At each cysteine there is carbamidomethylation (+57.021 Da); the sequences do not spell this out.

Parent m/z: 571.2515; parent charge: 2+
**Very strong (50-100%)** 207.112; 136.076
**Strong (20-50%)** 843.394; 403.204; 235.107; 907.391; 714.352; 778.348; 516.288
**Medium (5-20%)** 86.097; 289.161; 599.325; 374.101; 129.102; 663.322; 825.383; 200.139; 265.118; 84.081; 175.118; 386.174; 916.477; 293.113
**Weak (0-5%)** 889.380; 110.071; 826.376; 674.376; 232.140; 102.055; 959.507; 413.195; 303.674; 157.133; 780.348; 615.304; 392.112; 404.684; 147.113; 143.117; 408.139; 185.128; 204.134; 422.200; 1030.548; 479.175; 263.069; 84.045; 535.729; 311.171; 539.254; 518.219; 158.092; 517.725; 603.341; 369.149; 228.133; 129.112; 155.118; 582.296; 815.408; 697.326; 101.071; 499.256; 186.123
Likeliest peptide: AYEDM(ox)INGGR, probability 0.99
PTMs: oxidation on M5
Error: +1.3 ppm
Explained intensity: 84%
Backbone bonds with an ion: 9 of 9
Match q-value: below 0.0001
Measured neutral mass: 1140.488 Da
What each peak is:
207.11: a2+
136.08: Y immonium
843.39: y8-CH4SO+
403.20: y4+
235.11: b2+
907.39: y8+
714.35: y7-CH4SO+
778.35: y7+
516.29: y5+
86.10: L/I immonium
289.16: y3+
599.33: y6-CH4SO+
374.10: EDM(ox)-H2O internal
663.32: y6+
200.14: IN-CO internal
265.12: YE-CO internal
175.12: y1+
386.17: y4-NH3+
293.11: YE internal
889.38: y8-H2O+
232.14: y2+
102.06: E immonium
392.11: EDM(ox) internal
408.14: YED internal
479.18: b4+
263.07: DM(ox) internal
84.05: E-H2O immonium
535.73: y9++
539.25: precursor-CH4SO++
158.09: y1-NH3+
228.13: IN internal
129.11: R immonium
499.26: y5-NH3+

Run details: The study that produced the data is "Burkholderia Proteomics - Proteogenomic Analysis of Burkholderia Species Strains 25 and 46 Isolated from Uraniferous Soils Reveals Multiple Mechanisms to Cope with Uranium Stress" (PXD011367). The sample was obtained from Burkholderia sp. H5.7(2011). The sample: strain: SRS-46; genome: SAMN08567954; material: cells; treatment: uranyl nitrate; dose: 1000 µM uranium; time: 1 day; medium: 4 M medium with 0.04% yeast extract. Enzyme used for proteolysis: trypsin. Measured on Q Exactive.